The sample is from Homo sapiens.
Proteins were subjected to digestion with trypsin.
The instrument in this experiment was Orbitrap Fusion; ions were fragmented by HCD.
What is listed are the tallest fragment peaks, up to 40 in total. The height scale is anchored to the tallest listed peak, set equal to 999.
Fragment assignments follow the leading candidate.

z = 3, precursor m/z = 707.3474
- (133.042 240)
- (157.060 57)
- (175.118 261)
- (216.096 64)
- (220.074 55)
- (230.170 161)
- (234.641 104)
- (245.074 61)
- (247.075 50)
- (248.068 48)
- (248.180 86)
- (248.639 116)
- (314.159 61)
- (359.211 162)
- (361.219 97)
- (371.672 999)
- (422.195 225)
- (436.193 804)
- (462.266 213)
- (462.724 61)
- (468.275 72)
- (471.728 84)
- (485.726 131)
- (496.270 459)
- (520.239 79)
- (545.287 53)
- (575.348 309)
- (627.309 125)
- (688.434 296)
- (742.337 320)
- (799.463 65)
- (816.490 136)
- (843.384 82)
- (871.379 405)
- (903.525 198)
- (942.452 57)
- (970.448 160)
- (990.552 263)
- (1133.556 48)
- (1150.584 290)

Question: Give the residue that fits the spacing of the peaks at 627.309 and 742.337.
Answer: Spacing 115.028 -> aspartate (D), residue mass 115.027.

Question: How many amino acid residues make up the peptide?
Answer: Number of residues: 16.

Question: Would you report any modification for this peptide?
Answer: Yes, this peptide carries a TMT 6/10/11-plex tag on the N-terminus and carbamidomethylation on C7.

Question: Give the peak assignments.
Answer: 371.672 is b4^2; 436.193 is b5^2; 496.270 is b2; 871.379 is b5; 742.337 is b4; 575.348 is y5; 688.434 is y6; 1150.584 is y10; 990.552 is y9; 175.118 is y1; 133.042 is imm C(cam); 462.266 is y4; 903.525 is y8; 359.211 is b1; 230.170 is intact tag; 970.448 is b6; 816.490 is y7; 485.726 is b6^2; 627.309 is b3; 248.639 is b2^2; 361.219 is y3; 843.384 is a5; 468.275 is a2; 799.463 is y7-17; 216.096 is SQ internal; 245.074 is DE internal; 314.159 is b3^2; 942.452 is a6; 220.074 is C(cam)S-28 internal; 247.075 is MD internal; 248.068 is C(cam)S internal; 1133.556 is y10-17

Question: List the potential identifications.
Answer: (tmt)-EHMDEVC(cam)SSQLLTSVR
Assignment confidence: confident